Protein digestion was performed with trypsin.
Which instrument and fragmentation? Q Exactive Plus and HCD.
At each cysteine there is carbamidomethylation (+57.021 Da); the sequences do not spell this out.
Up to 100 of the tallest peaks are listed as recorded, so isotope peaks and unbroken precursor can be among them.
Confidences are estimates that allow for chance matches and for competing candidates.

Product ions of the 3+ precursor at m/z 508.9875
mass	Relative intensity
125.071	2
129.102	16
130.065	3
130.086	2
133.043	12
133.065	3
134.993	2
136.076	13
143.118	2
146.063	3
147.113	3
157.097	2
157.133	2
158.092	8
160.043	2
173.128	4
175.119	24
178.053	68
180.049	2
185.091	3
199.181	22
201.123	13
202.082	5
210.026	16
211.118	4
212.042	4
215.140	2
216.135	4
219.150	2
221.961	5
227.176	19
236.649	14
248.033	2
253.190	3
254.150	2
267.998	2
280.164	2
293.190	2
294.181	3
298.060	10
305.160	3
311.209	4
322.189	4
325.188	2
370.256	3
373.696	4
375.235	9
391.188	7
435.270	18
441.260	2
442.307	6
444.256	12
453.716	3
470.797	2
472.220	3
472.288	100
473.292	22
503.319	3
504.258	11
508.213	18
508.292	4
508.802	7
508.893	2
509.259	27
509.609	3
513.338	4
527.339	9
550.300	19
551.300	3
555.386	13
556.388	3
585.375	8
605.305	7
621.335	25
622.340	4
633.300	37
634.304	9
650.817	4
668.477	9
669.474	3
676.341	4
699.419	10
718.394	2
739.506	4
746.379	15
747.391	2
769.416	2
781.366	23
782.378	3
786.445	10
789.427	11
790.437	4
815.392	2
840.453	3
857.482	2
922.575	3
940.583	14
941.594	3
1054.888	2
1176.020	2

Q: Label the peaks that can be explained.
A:
175.119: y1 +R
375.235: y3 +SI
472.288: y4 +P
236.649: y4^2
585.375: y5 +L
293.190: y5^2
699.419: y6 +N
786.445: y7 +S
857.482: y8 +A
216.135: b2 +SK
442.307: b4 +LI
555.386: b5 +L
668.477: b6 +L
739.506: b7 +A
370.256: b7^2
940.583: b9 +SN
470.797: b9^2
527.339: b10^2 +L
158.092: y1-NH3
769.416: y7-NH3
840.453: y8-NH3
311.209: b3-H2O
922.575: b9-H2O
503.319: p-NH3^3
325.188: int NLP
473.292: y4 M+1
556.388: b5 M+1
941.594: b9 M+1

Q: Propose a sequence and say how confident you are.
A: SKLILLASNLPSIR
Estimated probability: 0.99

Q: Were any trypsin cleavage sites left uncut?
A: Yes, 1: after K2.

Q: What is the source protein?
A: Large ribosomal subunit protein eL30 (rpl30, Q55BS9), residues 43 to 56.

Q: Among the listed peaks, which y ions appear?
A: y1, y3, y4, y5, y6, y7 and y8.